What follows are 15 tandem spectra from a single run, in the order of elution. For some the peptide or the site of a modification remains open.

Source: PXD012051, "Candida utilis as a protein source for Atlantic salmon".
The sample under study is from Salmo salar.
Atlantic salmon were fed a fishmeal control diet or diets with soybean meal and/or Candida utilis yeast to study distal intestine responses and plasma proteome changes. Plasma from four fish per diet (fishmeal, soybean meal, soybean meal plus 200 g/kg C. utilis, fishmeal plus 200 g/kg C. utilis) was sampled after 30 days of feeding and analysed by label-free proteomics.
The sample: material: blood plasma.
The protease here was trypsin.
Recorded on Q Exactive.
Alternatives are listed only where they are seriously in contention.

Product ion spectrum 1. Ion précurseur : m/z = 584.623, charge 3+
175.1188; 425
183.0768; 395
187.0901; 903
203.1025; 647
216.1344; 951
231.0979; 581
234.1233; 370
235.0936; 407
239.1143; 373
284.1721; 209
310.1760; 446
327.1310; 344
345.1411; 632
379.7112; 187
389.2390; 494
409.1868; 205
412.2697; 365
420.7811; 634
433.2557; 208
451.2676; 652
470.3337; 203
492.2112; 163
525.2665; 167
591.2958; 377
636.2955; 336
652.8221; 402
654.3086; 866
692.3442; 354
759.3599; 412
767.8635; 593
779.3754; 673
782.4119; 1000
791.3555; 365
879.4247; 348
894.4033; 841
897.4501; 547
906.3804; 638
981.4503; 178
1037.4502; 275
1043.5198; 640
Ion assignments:
mz,ion
216.1344,b2
310.1760,y2
327.1310,int(TEN-H2O)
345.1411,int(TEN)
409.1868,int(NFF)
492.2112,int(TENF)
525.2665,y4
636.2955,y5-H2O
652.8221,y10 2+
654.3086,y5
767.8635,y12 2+
782.4119,y6
879.4247,y7-NH3
1043.5198,y8
Best match: SKTENFFNKENTYK selected as M+2
Estimated confidence: high
Competing matches: nothing close
Modifications: none
Calculated mass: 1748.8370 Da
Matched intensity: 38%
Backbone bonds with an ion: 7 of 13
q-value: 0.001
Order taken from the database: S1-K2, T3-E4, N5-F6, F7-N8, N11-T12, Y13-K14

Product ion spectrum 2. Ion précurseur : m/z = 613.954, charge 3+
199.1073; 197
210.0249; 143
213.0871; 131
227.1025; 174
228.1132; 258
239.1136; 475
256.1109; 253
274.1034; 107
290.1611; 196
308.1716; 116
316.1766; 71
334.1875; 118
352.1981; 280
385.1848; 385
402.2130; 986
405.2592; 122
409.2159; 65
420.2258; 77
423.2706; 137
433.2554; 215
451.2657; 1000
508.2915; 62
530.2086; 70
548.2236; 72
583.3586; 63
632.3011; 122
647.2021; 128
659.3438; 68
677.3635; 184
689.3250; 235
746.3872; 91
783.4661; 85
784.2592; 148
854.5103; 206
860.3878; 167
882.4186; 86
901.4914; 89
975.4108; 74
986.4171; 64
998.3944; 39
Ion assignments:
mz,ion
199.1073,int(PE-CO)
213.0871,int(PD)
227.1025,int(PE)
239.1136,b2
274.1034,int(TDG)
334.1875,b3-H2O
352.1981,b3
402.2130,y3-H2O
420.2258,y3
423.2706,a4
433.2554,b4-H2O
451.2657,b4
530.2086,int(PESTD)
632.3011,y5
659.3438,b6-H2O
677.3635,b6
689.3250,y6
746.3872,b7-H2O
860.3878,y8
975.4108,y9
Best match: HTIVPESTDGNGPDW(ox)AK
Estimated confidence: medium
Competing matches: nothing close

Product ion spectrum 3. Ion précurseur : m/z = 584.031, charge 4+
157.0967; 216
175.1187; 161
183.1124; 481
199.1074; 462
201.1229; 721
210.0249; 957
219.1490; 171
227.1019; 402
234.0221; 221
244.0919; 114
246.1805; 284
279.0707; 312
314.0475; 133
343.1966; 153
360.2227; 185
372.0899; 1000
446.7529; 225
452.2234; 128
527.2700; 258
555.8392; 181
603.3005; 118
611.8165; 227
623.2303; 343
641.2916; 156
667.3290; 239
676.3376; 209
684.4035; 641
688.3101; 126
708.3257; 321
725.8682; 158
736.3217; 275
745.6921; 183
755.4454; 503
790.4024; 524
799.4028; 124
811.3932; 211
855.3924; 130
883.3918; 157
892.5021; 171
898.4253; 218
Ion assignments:
mz,ion
157.0967,b2
244.0919,int(QD)
246.1805,y2
343.1966,y3-NH3
360.2227,y3
446.7529,y9 2+
603.3005,y12-NH3 2+
611.8165,y12 2+
623.2303,b6
667.3290,y13-H2O 2+
676.3376,y13 2+
684.4035,y7
708.3257,a7
725.8682,y14 2+
736.3217,b7
755.4454,y8
790.4024,y15-H2O 2+
799.4028,y15 2+
855.3924,a8
883.3918,b8
892.5021,y9
Best match: VGSNENIFVESQDHAGGPLNVK with a sodium ion in place of a proton (+21.982 Da); the site is not settled
Estimated confidence: fairly high
Competing matches: nothing close

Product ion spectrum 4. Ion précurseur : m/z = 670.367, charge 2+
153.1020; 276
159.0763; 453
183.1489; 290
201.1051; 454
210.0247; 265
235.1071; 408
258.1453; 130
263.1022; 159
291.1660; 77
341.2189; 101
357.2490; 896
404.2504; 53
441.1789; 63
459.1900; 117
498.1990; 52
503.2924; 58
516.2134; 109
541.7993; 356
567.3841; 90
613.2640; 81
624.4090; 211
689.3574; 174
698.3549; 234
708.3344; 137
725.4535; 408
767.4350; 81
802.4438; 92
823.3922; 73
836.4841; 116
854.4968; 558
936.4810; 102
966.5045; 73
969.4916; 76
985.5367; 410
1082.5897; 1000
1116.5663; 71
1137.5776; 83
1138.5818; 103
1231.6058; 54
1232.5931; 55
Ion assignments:
mz,ion
159.0763,b2
258.1453,b3
357.2490,y3
459.1900,int(PMET)
516.2134,int(PMETG)
541.7993,y10 2+
567.3841,y5
613.2640,int(PMETGP)
624.4090,y6
725.4535,y7
836.4841,y8-H2O
854.4968,y8
985.5367,y9
1082.5897,y10
Best match: SAVPMETGPIPIK
Estimated confidence: high
Competing matches: nothing close
Modifications: none
Calculated mass: 1338.7217 Da
Matched intensity: 57%
Backbone bonds with an ion: 8 of 12
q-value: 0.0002
Order taken from the database: S1-A2, P9-I10, P11-K13

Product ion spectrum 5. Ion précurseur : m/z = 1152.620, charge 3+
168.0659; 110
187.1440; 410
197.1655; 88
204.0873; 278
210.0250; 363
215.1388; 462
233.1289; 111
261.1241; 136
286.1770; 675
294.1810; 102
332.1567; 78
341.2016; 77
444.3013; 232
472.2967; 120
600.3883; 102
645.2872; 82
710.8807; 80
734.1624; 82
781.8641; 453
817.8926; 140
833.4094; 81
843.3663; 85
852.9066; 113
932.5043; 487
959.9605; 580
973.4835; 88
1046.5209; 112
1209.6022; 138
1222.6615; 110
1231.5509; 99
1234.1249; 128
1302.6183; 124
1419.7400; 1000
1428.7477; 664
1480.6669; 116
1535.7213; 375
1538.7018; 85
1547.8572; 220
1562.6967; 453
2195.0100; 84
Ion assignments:
mz,ion
341.2016,b3-H2O
444.3013,a4
472.2967,b4
600.3883,b5
932.5043,y8
1046.5209,y9
1209.6022,y10
1234.1249,y21 2+
1419.7400,y12
1547.8572,y13
Best match: KVMIKPYKPMTFVQTDKPIYNPGQTVQFR selected as M+1
Estimated confidence: fairly high
Competing matches: nothing close
Modifications: none
Calculated mass: 3453.8305 Da
Matched intensity: 28%
Backbone bonds with an ion: 8 of 28
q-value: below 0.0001
Order taken from the database: K1-I4, P6-K8, P9-D16, P18-I19, P22-R29

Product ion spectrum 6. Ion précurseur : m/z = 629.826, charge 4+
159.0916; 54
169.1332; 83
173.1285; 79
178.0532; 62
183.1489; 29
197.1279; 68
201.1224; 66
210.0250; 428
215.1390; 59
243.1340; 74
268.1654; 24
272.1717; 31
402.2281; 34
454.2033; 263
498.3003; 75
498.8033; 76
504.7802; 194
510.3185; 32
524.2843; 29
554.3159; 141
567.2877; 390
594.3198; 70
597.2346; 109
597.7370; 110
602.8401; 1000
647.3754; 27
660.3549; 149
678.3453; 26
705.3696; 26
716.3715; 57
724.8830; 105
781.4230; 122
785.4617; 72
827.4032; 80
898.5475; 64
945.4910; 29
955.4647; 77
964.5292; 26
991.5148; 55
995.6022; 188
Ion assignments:
mz,ion
169.1332,int(PV-CO)
197.1279,int(PV)
215.1390,int(LE-CO)
243.1340,int(LE)
268.1654,int(PVA)
272.1717,y2
402.2281,y10 3+
454.2033,b4
504.7802,y8 2+
510.3185,y4-NH3
554.3159,y9 2+
567.2877,b5
594.3198,y10-NH3 2+
602.8401,y10 2+
647.3754,y5-NH3
660.3549,y11 2+
716.3715,y12-NH3 2+
724.8830,y12 2+
781.4230,y13 2+
827.4032,b7
955.4647,b8
991.5148,y8-NH3
Best match: (carb)-ATTHIPYQLEDPVAC(cam)LHVRPR
Estimated confidence: fairly high
Competing matches: nothing close
Modifications: carbamylation on the N-terminus and carbamidomethylation on C15
Calculated mass: 2515.2754 Da
Matched intensity: 67%
Backbone bonds with an ion: 10 of 20
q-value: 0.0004
Order taken from the database: A1-H4, P6-Y7, A14-R19, P20-R21

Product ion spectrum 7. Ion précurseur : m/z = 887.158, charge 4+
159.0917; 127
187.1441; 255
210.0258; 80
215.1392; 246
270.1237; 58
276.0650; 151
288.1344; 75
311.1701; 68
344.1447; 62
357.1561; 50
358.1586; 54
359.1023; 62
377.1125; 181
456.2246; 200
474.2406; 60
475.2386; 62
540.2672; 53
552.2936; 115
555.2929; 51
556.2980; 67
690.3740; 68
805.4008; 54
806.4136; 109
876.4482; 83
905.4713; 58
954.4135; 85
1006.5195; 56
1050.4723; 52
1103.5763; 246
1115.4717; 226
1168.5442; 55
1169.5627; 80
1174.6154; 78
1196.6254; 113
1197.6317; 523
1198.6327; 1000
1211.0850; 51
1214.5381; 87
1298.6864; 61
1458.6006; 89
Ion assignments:
mz,ion
159.0917,imm(W)
276.0650,b2
358.1586,int(VEE)
359.1023,b3-H2O
377.1125,b3
552.2936,y9 2+
806.4136,y6
905.4713,y7
1006.5195,y8
1103.5763,y9
1174.6154,y10
Best match: C(cam)DTWTINSFADGEIKIDC(cam)QDAPTVEEC(cam)IKK selected as M+2
Estimated confidence: low
Competing matches: nothing close

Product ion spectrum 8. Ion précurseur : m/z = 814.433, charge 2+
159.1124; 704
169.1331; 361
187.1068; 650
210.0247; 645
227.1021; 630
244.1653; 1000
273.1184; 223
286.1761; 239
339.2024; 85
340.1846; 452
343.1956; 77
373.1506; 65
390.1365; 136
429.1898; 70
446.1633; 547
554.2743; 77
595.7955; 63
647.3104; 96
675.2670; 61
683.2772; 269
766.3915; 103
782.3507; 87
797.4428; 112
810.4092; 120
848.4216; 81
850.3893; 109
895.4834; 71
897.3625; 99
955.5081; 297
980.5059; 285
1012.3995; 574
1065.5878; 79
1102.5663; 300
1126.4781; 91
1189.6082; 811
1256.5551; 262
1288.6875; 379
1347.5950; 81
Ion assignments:
mz,ion
227.1021,b2
340.1846,b3
797.4428,y6
955.5081,y8
1102.5663,y9
1189.6082,y10
1288.6875,y11
Best match: PEIVSFGTWHVVTR
Estimated confidence: fairly high
Competing matches: nothing close
Modifications: none
Calculated mass: 1626.8518 Da
Matched intensity: 29%
Backbone bonds with an ion: 6 of 13
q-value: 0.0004
Order taken from the database: P1-E2, G7-T8, W9-R14

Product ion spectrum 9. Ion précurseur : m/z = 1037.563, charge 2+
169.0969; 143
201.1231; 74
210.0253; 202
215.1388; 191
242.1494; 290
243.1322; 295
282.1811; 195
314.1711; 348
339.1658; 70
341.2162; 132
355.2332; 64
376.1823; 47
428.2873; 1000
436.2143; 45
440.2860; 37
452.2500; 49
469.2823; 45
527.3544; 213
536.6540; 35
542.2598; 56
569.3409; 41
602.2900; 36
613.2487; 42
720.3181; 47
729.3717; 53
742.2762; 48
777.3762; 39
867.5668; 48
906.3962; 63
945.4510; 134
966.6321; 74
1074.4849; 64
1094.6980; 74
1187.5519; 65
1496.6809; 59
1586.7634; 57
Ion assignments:
mz,ion
169.0969,int(PA)
215.1388,a2
242.1494,int(LQ)
243.1322,b2
282.1811,int(PAL)
314.1711,b3
341.2162,int(LQV)
428.2873,y4
440.2860,int(VQLV)
527.3544,y5
867.5668,y8
966.6321,y9
1094.6980,y10
1187.5519,b11-H2O
Best match: LEAMSDSMLQVQLVVPALK selected as M+2
Estimated confidence: fairly high
Competing matches: nothing close
Modifications: none
Calculated mass: 2071.1057 Da
Matched intensity: 69%
Backbone bonds with an ion: 7 of 18
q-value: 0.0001
Order taken from the database: L1-E2, M4-L9, Q12-V14, P16-K19

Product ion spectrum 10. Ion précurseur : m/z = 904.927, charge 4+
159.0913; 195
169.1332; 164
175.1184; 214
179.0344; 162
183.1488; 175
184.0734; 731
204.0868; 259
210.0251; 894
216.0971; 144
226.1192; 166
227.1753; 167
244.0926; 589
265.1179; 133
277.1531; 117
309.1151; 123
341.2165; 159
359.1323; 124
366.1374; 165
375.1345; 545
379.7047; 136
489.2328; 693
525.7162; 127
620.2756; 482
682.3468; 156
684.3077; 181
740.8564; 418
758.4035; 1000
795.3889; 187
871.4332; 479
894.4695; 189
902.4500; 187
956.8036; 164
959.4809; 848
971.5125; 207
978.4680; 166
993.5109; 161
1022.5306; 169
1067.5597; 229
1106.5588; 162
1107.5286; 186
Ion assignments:
mz,ion
216.0971,a2
244.0926,b2
375.1345,b3
379.7047,y7 2+
684.3077,b11 2+
740.8564,b12 2+
758.4035,y7
902.4500,y9
959.4809,y10
1107.5286,b19-H2O 2+
Best match: NEMLFMEVHHVLIFFTDGAYNM(ox)GGSPENTVAK selected as M+2
Estimated confidence: low
Competing matches: nothing close

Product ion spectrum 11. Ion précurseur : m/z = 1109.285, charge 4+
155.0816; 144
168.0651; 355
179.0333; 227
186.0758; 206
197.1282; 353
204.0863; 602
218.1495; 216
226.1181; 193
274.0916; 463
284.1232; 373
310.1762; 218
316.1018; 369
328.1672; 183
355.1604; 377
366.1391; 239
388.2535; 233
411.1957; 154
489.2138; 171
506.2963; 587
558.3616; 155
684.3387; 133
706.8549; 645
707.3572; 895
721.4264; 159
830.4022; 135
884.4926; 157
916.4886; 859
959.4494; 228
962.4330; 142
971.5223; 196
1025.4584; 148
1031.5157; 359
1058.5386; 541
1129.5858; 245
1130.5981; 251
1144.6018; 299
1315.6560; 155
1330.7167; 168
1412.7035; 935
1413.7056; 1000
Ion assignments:
mz,ion
310.1762,y2
355.1604,int(PQE)
411.1957,int(PQGQ)
489.2138,b4
506.2963,y4
830.4022,b7
916.4886,y8
959.4494,b8
1031.5157,y9
1144.6018,y10
1330.7167,y12
Best match: VTC(cam)QVELEVPQEC(cam)SFVLHTADC(cam)ALSEVSVIDPQGQPVYK selected as M+2
Estimated confidence: fairly high
Competing matches: nothing close
Modifications: carbamidomethylation on C3, carbamidomethylation on C13 and carbamidomethylation on C22
Calculated mass: 4431.1073 Da
Matched intensity: 26%
Backbone bonds with an ion: 9 of 38
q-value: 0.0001
Order taken from the database: V1-Q4, V5-L7, V9-V27, S28-V29, P32-Q35, P36-V37, Y38-K39

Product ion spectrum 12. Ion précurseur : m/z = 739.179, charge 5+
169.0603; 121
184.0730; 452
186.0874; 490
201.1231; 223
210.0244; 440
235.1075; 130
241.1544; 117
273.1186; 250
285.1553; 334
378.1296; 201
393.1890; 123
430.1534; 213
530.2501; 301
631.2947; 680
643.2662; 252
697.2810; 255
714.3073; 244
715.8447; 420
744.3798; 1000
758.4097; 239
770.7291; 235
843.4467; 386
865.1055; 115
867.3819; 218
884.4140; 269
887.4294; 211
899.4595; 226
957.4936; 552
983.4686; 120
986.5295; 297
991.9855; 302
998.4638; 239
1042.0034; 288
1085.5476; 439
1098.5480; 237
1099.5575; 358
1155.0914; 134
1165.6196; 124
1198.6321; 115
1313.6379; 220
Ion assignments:
mz,ion
169.0603,b2-NH3
186.0874,b2
273.1186,int(TGN)
285.1553,b3
393.1890,y3
430.1534,int(DNEA)
530.2501,y4
631.2947,y5
643.2662,b6
697.2810,b7-NH3
714.3073,b7
744.3798,y6
843.4467,y7
865.1055,y23 3+
867.3819,b9-NH3
884.4140,b9
887.4294,y15 2+
957.4936,y8
1042.0034,y18 2+
1085.5476,y9
1098.5480,b11
1099.5575,b11 isotope
1155.0914,y20 2+
1198.6321,y10
1313.6379,y11
Best match: ANVDNEALGLTGNIILTHADLTMDIQNVITHSMR selected as M+1
Estimated confidence: fairly high
Competing matches: nothing close
Modifications: none
Calculated mass: 3689.8505 Da
Matched intensity: 67%
Backbone bonds with an ion: 18 of 33
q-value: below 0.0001
Order taken from the database: A1-N2, D4-E6, L8-G9, L10-T11, G12-I14, T17-A19, D20-M23, S32-R34

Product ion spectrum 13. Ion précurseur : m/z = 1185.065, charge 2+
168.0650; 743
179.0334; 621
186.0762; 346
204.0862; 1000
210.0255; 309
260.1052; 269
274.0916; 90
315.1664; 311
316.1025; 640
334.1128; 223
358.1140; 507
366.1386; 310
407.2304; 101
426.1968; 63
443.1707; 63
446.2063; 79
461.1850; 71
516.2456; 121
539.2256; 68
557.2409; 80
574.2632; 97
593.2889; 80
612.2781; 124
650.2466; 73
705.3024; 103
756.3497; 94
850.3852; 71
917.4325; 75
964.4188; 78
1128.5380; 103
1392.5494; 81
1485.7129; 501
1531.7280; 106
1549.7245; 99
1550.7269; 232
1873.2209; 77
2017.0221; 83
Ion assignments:
mz,ion
260.1052,b2
443.1707,b4-H2O
557.2409,b5-NH3
574.2632,b5
593.2889,y5-CH4SO
705.3024,b6
756.3497,y6-CH4SO
1485.7129,y13-CH4SO
1549.7245,y13
1550.7269,y13 isotope
Best match: MQSNIMIPVFGDLTYEFSM(ox)K selected as M+2
Estimated confidence: fairly high
Competing matches: nothing close
Modifications: oxidation on M19
Calculated mass: 2366.0997 Da
Matched intensity: 20%
Backbone bonds with an ion: 4 of 19
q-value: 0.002
Order taken from the database: M1-Q2, S3-I5, P8-K20

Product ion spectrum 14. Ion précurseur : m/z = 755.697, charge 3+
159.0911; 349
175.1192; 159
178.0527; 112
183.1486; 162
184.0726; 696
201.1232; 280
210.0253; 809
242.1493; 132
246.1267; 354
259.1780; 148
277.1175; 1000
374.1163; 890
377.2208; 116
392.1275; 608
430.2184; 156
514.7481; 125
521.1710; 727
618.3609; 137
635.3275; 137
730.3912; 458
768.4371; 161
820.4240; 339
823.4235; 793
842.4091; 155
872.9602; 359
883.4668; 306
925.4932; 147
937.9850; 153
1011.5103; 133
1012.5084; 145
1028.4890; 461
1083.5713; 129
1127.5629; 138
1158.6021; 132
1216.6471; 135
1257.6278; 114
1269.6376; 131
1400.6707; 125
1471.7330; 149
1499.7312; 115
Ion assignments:
mz,ion
159.0911,imm(W)
201.1232,int(LS)
242.1493,int(IQ)
277.1175,int(FE)
374.1163,b3-H2O
377.2208,y3
392.1275,b3
430.2184,int(WSR)
521.1710,b4
618.3609,y5
730.3912,y12 2+
820.4240,y7
823.4235,y13 2+
872.9602,y14 2+
1216.6471,y10
Best match: C(pyrocam)TFEVWSRPWLSDIQMVK
Estimated confidence: low
Competing matches: nothing close

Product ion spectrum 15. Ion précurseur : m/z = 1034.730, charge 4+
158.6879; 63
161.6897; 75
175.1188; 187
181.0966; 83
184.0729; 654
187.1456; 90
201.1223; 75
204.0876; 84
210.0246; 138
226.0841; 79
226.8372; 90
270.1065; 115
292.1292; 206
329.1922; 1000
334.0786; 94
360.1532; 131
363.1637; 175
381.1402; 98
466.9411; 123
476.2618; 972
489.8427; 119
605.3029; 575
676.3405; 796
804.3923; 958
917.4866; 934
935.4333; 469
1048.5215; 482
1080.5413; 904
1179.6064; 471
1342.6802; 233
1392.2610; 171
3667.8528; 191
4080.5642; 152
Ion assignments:
mz,ion
175.1188,y1
292.1292,b2
329.1922,y3
363.1637,b3
476.2618,y4
605.3029,y5
676.3405,y6
804.3923,y7
917.4866,y8
935.4333,b8
1048.5215,b9
1080.5413,y9
1179.6064,y10
1342.6802,y11
Best match: YQALMDVNILEGP(ox)DFFDEDYTGNQYVYLQAEFPGR selected as M+2
Estimated confidence: fairly high
Competing matches: YQALM(ox)DVNILEGPDFFDEDYTGNQYVYLQAEFPGR selected as M+2 [very low]
The fragments leave the site open.
Modifications: oxidation on P13
Calculated mass: 4132.8677 Da
Matched intensity: 76%
Backbone bonds with an ion: 14 of 34
Order taken from the database: Y1-Q2, L4-N8, L10-Q24, P33-G34